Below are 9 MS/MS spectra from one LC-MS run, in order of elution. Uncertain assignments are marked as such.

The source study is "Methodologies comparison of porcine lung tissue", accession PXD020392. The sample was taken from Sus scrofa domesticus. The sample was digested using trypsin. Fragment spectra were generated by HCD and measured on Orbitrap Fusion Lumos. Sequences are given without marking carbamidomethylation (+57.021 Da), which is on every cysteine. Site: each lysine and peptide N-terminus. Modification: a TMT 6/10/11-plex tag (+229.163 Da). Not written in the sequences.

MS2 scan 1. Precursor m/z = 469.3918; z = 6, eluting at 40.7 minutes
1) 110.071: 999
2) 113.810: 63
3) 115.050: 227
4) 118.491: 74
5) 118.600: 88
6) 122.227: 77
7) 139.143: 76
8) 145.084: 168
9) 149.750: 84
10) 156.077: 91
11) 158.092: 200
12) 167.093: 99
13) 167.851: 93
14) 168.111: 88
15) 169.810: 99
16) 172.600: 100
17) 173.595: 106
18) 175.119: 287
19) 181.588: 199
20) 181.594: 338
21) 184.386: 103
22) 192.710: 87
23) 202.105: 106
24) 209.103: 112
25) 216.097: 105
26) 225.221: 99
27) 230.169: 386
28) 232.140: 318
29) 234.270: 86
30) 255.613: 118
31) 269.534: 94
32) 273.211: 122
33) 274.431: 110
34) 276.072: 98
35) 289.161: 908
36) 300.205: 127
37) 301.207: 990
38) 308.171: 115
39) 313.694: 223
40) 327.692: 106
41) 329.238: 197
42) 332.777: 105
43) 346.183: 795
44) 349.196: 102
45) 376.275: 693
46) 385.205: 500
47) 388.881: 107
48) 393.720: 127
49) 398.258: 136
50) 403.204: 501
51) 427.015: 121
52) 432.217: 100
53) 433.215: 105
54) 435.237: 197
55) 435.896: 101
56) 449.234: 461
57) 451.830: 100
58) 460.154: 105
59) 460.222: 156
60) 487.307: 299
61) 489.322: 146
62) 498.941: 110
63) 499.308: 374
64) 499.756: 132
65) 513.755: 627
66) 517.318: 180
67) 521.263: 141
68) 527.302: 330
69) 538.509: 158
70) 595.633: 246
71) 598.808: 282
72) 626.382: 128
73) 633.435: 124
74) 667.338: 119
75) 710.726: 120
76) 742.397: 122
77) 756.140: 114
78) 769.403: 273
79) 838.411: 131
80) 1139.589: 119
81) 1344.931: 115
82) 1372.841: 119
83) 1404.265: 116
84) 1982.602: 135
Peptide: VSTHDQELGHLNN[Deamidated]HHSGGGSGGGGGGR
Match confidence: 50%
Other possibilities: VSTHDQELGHLN[Deamidated]NHHSGGGSGGGGGGR, 40%
Measured neutral mass: 2810.307 Da
Peak identities under the best match: 110.071 is Imm-H, 289.161 is y3, 346.183 is y4, 513.755 is b7^2+, 403.204 is y5, 385.205 is b5^2+, 449.234 is b6^2+, 230.169 is whole tag, 499.308 is b3-H2O, 232.140 is y2, 175.119 is y1, 598.808 is b9^2+, 769.403 is b5, 115.050 is internal GG, 158.092 is y1-NH3, 329.238 is b1, 517.318 is b3, 145.084 is y3^2+, 460.222 is y6, 489.322 is a3, 398.258 is b2-H2O, 838.411 is b13^2+, 667.338 is b10^2+, 1139.589 is b8, 308.171 is internal LGH, 327.692 is b4^2+, 202.105 is y5^2+, 173.595 is y4^2+

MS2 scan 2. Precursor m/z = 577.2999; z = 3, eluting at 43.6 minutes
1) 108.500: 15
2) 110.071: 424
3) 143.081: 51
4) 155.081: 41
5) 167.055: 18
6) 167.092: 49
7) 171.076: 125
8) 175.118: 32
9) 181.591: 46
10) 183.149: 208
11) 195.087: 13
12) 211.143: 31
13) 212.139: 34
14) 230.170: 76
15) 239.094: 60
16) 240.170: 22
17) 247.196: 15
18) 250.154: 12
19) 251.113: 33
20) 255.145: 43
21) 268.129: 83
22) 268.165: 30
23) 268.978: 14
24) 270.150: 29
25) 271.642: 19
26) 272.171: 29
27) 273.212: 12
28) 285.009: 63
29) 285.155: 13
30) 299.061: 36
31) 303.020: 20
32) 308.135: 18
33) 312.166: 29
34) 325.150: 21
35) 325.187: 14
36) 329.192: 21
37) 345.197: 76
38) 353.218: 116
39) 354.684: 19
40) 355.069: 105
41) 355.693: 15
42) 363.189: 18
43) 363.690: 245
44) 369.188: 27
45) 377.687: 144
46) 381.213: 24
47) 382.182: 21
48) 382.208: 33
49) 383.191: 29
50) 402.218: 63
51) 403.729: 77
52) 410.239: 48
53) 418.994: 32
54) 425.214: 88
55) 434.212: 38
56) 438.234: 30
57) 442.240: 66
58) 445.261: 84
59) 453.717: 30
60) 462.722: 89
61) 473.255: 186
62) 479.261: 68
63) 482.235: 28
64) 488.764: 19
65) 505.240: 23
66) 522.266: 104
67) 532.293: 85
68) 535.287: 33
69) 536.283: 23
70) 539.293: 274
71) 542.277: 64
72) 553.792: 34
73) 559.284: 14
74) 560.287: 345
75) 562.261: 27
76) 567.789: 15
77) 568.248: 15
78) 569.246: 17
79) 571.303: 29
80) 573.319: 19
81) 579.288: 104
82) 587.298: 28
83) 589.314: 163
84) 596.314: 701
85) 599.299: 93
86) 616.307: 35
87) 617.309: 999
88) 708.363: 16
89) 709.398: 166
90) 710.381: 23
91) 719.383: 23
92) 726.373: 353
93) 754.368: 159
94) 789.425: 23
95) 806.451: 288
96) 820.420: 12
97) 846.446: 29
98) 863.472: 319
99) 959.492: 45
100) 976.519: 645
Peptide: DGASGHP[Oxidation]GPIGPP[Oxidation]GPR
Match confidence: 90%
Calculated monoisotopic mass: 1728.8746 Da | Error: +1.9 ppm | Explained intensity: 83% | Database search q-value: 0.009 | Species: Sus scrofa | Measured neutral mass: 1728.878 Da
Peak identities: 617.309 is b5, 596.314 is y6, 976.519 is y10, 110.071 is Imm-H, 726.373 is a6, 560.287 is b4, 863.472 is y9, 806.451 is y8, 539.293 is y5, 183.149 is internal PI-CO, 473.255 is b3, 709.398 is y7, 589.314 is a5, 754.368 is b6, 377.687 is b6^2+, 171.076 is internal P[Oxidation]G, 579.288 is y6-NH3, 522.266 is y5-NH3, 599.299 is b5-H2O, 462.722 is b8^2+, 425.214 is y4-NH3, 532.293 is a4, 445.261 is a3, 268.129 is internal P[Oxidation]GP, 403.729 is y8^2+, 230.170 is whole tag, 345.197 is b1, 442.240 is y4, 542.277 is b4-H2O, 402.218 is b2, 143.081 is internal P[Oxidation]G-CO, 167.092 is internal GH-CO, 959.492 is y10-NH3, 255.145 is y2-NH3, 155.081 is internal GP, 434.212 is b7^2+, 251.113 is internal HP[Oxidation], 535.287 is internal P[Oxidation]GPIGP, 175.118 is y1, 211.143 is internal PI, 268.165 is internal GPI, 438.234 is internal P[Oxidation]GPIG, 453.717 is b8-H2O^2+, 272.171 is y2, 312.166 is y3-NH3, 270.150 is y5^2+, 846.446 is y9-NH3, 587.298 is b11-H2O^2+, 381.213 is internal P[Oxidation]GPI, 789.425 is y8-NH3, 329.192 is y3, 325.150 is internal GPP[Oxidation]G, 488.764 is y10^2+, 308.135 is internal GHP[Oxidation], 567.789 is b10^2+, 325.187 is internal GPIG, 195.087 is internal GH

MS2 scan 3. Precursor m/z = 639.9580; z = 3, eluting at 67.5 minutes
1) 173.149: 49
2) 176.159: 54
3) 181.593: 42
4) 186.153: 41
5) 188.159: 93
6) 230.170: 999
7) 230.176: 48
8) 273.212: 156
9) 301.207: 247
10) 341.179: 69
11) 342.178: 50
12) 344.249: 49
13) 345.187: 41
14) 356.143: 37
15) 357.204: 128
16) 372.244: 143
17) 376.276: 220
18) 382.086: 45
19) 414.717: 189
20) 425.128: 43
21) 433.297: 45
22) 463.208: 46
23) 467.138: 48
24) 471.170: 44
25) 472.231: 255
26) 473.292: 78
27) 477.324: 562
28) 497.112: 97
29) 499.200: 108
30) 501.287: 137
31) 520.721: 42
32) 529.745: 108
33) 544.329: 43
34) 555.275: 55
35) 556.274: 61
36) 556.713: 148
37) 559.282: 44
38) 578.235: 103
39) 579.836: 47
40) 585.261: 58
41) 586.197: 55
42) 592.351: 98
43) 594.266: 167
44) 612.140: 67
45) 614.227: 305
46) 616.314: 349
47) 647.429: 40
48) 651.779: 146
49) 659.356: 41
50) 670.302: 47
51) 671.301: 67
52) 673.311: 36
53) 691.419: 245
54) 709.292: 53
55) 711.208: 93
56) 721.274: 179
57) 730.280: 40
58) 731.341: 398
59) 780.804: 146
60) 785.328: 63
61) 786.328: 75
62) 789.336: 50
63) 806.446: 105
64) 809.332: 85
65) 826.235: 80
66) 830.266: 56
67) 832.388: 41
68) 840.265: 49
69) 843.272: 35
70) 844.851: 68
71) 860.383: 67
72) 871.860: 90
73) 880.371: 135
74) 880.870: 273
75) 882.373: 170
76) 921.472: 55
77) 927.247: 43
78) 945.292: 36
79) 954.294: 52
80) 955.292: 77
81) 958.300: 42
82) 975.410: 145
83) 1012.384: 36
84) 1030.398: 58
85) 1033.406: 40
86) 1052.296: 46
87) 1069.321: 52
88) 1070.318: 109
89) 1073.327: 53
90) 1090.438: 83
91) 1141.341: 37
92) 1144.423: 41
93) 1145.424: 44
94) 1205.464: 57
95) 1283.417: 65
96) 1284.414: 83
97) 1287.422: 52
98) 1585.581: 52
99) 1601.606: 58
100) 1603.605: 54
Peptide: AAEDDEDDDVDTK plus a sodium ion in place of a proton (+21.982 Da), site not determined
Match confidence: 90%
Measured neutral mass: 1916.852 Da
Peak identities: 230.170 is whole tag, 477.324 is y2, 731.341 is b5, 616.314 is b4, 472.231 is y6^2+, 301.207 is b1, 691.419 is y4, 376.276 is y1, 414.717 is y5^2+, 594.266 is y8^2+, 273.212 is a1, 651.779 is y9^2+, 975.410 is b7, 372.244 is b2, 501.287 is b3, 529.745 is y7^2+, 592.351 is y3, 497.112 is internal EDDD[Cation:Na], 809.332 is y12^2+, 1090.438 is b8, 473.292 is a3, 860.383 is b6, 585.261 is y8-H2O^2+, 709.292 is y10^2+, 344.249 is a2, 467.138 is internal DDD[Cation:Na]V, 832.388 is a6

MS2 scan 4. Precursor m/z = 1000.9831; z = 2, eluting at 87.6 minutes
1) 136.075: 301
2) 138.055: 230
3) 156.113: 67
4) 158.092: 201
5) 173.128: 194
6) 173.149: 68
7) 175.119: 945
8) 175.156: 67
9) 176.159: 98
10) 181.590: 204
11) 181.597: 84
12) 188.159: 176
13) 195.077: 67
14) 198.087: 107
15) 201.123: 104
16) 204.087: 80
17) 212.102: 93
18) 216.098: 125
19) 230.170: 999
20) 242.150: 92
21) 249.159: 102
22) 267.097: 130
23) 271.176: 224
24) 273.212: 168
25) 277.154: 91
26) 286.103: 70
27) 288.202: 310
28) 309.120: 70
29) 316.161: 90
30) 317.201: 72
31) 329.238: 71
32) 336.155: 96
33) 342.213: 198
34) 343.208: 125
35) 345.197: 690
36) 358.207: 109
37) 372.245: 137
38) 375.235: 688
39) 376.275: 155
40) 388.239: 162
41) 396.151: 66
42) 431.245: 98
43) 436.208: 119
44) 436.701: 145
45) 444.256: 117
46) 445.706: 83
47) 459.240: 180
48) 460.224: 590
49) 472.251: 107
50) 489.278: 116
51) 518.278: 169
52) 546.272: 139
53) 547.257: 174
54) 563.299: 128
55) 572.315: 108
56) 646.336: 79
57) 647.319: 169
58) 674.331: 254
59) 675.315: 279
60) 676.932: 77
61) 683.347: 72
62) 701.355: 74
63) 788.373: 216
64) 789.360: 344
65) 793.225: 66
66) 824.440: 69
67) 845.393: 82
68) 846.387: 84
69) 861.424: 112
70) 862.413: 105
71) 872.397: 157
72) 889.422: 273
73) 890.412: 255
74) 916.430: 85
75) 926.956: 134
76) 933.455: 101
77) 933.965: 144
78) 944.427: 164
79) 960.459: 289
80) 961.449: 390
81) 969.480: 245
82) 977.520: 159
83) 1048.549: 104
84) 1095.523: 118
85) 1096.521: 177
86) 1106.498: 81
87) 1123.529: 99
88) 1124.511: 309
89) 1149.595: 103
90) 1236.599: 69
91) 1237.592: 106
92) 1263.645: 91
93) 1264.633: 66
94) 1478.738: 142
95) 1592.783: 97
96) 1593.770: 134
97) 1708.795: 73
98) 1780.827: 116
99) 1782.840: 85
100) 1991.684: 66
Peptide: DDSQNTAYLQM[Oxidation]NSLR
Match confidence: 55%
Other possibilities: DNSENTAYLQM[Oxidation]NSLR, 25%; DN[Deamidated]SQNTAYLQM[Oxidation]NSLR, 5%
Measured neutral mass: 1999.952 Da
Peak identities under the best match: 230.170 is whole tag, 175.119 is y1, 345.197 is b1, 375.235 is y3, 460.224 is b2, 961.449 is b7, 789.360 is b5, 288.202 is y2, 1124.511 is b8, 136.075 is Imm-Y, 675.315 is b4, 890.412 is b6, 271.176 is y2-NH3, 158.092 is y1-NH3, 547.257 is b3, 647.319 is a4, 872.397 is b6-H2O, 489.278 is y4, 358.207 is y3-NH3, 572.315 is y5-CH4SO, 472.251 is y4-NH3, 1237.592 is b9, 862.413 is a6, 336.155 is internal TAY, 1106.498 is b8-H2O, 317.201 is a1

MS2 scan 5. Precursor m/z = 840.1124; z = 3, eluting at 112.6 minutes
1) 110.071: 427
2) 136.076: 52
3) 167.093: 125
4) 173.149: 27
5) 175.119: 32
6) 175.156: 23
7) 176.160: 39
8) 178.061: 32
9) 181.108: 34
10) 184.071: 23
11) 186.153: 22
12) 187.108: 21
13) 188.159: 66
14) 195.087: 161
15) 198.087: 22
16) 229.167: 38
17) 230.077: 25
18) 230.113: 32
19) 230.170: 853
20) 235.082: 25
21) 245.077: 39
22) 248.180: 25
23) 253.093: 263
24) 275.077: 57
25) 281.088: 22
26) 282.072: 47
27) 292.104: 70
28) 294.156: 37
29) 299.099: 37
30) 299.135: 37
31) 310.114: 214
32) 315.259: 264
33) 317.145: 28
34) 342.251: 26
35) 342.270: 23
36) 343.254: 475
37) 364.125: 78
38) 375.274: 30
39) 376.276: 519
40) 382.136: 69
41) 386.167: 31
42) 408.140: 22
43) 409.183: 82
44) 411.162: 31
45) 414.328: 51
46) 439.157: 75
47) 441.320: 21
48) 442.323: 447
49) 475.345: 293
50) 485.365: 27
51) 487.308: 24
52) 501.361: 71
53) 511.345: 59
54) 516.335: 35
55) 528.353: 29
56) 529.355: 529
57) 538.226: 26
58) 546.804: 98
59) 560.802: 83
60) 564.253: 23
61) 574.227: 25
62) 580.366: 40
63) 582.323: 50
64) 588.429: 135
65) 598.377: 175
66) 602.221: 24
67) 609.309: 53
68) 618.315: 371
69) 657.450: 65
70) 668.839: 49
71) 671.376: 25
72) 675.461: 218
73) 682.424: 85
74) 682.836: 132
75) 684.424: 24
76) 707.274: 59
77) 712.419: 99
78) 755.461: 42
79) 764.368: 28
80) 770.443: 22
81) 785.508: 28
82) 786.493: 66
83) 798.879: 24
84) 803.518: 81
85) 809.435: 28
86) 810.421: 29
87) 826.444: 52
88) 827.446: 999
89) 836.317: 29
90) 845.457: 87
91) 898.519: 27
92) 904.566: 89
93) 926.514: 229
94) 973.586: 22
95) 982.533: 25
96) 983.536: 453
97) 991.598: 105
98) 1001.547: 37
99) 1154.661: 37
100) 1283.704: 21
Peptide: none found
Measured neutral mass: 2517.315 Da

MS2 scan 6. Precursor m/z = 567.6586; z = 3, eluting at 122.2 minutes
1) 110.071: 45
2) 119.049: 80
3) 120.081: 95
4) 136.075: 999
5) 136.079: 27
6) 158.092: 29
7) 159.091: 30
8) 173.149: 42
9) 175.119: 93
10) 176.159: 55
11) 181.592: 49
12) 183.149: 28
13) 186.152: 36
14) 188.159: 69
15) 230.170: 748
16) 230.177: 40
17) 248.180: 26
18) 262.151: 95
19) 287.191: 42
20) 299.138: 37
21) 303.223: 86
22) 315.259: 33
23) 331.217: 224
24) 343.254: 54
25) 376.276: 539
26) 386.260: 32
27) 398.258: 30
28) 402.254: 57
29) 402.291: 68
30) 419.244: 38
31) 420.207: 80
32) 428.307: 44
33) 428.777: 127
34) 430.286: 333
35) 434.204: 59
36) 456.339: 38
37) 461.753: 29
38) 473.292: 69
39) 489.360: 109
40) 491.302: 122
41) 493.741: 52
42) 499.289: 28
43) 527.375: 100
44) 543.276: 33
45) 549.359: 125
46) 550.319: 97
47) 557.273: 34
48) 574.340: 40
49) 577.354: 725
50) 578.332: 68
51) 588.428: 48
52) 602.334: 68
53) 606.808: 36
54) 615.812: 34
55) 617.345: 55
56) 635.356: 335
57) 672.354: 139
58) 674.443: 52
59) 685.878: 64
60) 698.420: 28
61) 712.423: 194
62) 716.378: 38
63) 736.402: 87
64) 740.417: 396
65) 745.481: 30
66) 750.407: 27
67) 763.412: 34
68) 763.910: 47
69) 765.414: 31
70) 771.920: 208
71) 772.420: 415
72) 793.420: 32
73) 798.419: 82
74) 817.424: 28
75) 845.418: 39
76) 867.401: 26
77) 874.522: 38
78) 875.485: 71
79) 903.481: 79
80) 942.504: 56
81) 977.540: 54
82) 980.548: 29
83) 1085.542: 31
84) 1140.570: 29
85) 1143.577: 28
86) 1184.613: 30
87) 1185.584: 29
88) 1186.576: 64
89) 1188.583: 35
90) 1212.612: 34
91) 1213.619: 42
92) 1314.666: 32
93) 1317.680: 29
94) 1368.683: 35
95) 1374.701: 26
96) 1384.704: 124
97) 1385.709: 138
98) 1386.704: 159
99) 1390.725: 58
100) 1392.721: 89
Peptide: TAAENEFVVLK + a sodium ion in place of a proton (+21.982 Da) (site open)
Match confidence: 90%
Measured neutral mass: 1699.954 Da
Peak identities: 230.170 is whole tag, 376.276 is y1, 331.217 is b1, 489.360 is y2, 550.319 is y7^2+, 120.081 is Imm-F, 303.223 is a1, 473.292 is b3, 602.334 is b4, 685.878 is y10^2+, 402.254 is b2, 588.428 is y3, 1213.619 is b9 13C, 574.340 is a4, 716.378 is b5, 1212.612 is b9, 1184.613 is a9, 867.401 is b6

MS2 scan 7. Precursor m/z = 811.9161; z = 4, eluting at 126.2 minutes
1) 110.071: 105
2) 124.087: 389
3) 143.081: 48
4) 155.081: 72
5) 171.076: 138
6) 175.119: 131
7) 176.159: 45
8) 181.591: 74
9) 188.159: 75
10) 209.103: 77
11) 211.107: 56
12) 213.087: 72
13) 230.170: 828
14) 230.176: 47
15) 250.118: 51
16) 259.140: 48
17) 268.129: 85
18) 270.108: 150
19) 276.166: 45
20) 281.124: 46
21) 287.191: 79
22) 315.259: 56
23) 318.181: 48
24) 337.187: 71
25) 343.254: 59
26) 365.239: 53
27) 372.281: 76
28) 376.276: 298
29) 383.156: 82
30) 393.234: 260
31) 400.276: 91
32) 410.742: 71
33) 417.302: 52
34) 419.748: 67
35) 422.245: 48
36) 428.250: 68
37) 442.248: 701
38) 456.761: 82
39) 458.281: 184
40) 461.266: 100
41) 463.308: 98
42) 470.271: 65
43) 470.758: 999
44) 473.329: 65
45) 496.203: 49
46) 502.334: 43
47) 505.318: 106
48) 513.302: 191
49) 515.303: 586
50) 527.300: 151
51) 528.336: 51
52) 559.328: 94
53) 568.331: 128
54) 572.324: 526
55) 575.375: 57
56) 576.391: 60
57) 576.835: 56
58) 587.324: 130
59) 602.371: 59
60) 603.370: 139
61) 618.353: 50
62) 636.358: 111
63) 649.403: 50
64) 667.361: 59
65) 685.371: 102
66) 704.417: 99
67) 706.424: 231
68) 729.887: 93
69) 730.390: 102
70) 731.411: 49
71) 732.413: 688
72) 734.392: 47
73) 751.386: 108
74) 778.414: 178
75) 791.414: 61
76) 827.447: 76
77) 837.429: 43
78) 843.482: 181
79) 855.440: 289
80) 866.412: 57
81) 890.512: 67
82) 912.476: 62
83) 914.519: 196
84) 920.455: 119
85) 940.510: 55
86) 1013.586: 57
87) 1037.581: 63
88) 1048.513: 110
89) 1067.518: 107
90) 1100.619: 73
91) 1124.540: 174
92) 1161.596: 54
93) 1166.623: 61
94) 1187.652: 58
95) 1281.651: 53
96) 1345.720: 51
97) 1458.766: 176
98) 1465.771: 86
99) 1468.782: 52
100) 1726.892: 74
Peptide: GLDGP[Oxidation]P[Oxidation]GPDGLQGPP[Oxidation]GPP[Oxidation]GTSSVAHGFLITR
Match confidence: 70%
Other possibilities: another sequence or form, 30%
Measured neutral mass: 3243.635 Da
Peak identities: 230.170 is whole tag, 515.303 is b3, 572.324 is b4, 855.440 is b7, 706.424 is y6, 914.519 is y8, 843.482 is y7, 778.414 is y15^2+, 1458.766 is y14, 1124.540 is b10, 270.108 is internal GPD, 175.119 is y1, 1067.518 is b9, 110.071 is Imm-H, 685.371 is b5, 730.390 is y14^2+ 13C, 729.887 is y14^2+, 400.276 is b2, 268.129 is internal P[Oxidation]GP, 383.156 is internal P[Oxidation]GPD, 287.191 is b1, 372.281 is a2, 827.447 is a7, 1100.619 is y10, 667.361 is b5-H2O, 1187.652 is y11, 1013.586 is y9, 1345.720 is y13, 649.403 is y5, 496.203 is internal P[Oxidation]P[Oxidation]GPD, 422.245 is y7^2+, 259.140 is y2-NH3, 318.181 is internal GFL, 276.166 is y2, 837.429 is b7-H2O, 502.334 is y4

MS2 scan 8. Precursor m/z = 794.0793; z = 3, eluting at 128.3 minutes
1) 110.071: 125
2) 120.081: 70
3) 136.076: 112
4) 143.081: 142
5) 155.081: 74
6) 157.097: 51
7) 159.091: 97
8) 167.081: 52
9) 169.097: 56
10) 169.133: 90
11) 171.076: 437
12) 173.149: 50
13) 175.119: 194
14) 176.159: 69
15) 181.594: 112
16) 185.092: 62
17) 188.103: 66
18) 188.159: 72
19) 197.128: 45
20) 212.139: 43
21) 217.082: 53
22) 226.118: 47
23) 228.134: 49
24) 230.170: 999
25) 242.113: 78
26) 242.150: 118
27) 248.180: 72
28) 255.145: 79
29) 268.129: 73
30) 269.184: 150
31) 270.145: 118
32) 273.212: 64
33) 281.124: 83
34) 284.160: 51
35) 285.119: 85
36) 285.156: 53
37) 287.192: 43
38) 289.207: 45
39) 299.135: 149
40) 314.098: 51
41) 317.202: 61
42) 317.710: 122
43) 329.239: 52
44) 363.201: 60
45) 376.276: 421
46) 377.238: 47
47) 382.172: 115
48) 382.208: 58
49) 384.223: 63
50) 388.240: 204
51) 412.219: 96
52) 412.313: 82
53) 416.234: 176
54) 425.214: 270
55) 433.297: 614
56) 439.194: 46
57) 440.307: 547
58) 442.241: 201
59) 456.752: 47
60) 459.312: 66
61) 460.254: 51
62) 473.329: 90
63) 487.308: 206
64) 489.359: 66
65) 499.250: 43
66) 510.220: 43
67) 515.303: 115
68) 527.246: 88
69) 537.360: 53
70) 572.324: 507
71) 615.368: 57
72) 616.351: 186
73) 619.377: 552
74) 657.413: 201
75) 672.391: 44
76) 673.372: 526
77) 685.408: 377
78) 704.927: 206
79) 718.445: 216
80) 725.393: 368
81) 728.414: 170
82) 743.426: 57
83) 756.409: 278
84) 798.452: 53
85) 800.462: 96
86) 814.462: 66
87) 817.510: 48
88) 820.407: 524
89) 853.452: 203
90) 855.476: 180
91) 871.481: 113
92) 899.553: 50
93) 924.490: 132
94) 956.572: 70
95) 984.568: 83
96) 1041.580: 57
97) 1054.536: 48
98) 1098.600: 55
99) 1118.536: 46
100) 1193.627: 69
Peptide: SAVEGM[Oxidation]PSNLDSEVVWGK at M+1
Match confidence: 98%
Calculated monoisotopic mass: 2378.2194 Da | Explained intensity: 39% | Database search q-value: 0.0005 | Measured neutral mass: 2379.216 Da (M+1 peak)
Peak identities: 230.170 is whole tag, 433.297 is y2, 619.377 is y3, 673.372 is b5, 820.407 is b6, 376.276 is y1, 756.409 is b6-CH4SO, 718.445 is y4, 487.308 is b3, 388.240 is b2, 616.351 is b4, 299.135 is internal PSN, 159.091 is Imm-W, 412.219 is internal PSNL, 527.246 is internal PSNLD, 281.124 is internal PSN-H2O, 459.312 is a3, 317.202 is b1, 817.510 is y5, 1054.536 is b9-CH4SO, 1118.536 is b9, 289.207 is a1

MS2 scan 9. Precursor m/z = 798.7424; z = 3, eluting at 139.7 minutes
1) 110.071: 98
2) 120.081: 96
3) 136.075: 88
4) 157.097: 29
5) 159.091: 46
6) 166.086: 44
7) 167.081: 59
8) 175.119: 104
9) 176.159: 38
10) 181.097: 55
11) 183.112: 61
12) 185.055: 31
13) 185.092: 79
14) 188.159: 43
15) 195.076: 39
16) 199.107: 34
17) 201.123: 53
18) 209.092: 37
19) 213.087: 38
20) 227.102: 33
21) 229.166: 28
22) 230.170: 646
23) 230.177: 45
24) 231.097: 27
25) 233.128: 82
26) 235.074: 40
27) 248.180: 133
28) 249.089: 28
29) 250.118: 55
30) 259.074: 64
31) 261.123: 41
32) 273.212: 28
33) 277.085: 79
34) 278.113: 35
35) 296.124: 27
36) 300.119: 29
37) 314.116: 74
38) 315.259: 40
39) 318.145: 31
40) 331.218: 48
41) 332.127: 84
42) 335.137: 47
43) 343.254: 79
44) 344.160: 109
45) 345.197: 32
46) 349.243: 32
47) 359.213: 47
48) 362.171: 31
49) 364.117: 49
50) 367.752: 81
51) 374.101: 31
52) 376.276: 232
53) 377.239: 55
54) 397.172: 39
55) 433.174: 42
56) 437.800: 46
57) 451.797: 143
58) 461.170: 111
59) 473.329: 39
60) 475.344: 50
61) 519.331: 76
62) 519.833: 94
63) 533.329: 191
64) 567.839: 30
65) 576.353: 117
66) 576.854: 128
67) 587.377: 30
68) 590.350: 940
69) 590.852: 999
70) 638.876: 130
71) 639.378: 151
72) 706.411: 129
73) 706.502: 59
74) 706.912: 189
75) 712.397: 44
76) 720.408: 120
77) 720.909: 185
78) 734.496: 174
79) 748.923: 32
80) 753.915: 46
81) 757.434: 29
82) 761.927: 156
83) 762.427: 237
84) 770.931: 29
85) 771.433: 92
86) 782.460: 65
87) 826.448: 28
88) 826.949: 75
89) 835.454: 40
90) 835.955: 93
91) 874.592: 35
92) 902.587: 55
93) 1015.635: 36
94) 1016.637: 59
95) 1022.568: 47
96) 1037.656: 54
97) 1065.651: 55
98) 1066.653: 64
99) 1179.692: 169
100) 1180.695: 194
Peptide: FKPAYNPYTEPSM[Oxidation]EVF
Match confidence: 75%
Other possibilities: FKPAYNPYTEP[Oxidation]SMEVF, 25%
Measured neutral mass: 2393.205 Da
Peak identities under the best match: 590.852 is b6^2+ 13C, 590.350 is b6^2+, 230.170 is whole tag, 762.427 is b9-H2O^2+ 13C, 1180.695 is b6 13C, 533.329 is b5^2+, 720.909 is b8^2+ 13C, 734.496 is b2, 1179.692 is b6, 761.927 is b9-H2O^2+, 639.378 is b7^2+ 13C, 451.797 is b4^2+, 638.876 is b7^2+, 720.408 is b8^2+, 461.170 is internal EPSM[Oxidation], 344.160 is internal PYT-H2O, 120.081 is Imm-F, 136.075 is Imm-Y, 332.127 is internal PSM[Oxidation], 367.752 is b2^2+, 314.116 is internal PSM[Oxidation]-H2O, 1066.653 is b5 13C, 706.502 is a2, 1065.651 is b5, 902.587 is b4, 377.239 is b1, 1037.656 is a5, 364.117 is internal SM[Oxidation]E, 166.086 is y1, 835.454 is b10^2+, 874.592 is a4, 349.243 is a1, 362.171 is internal PYT, 770.931 is b9^2+, 826.448 is b10-H2O^2+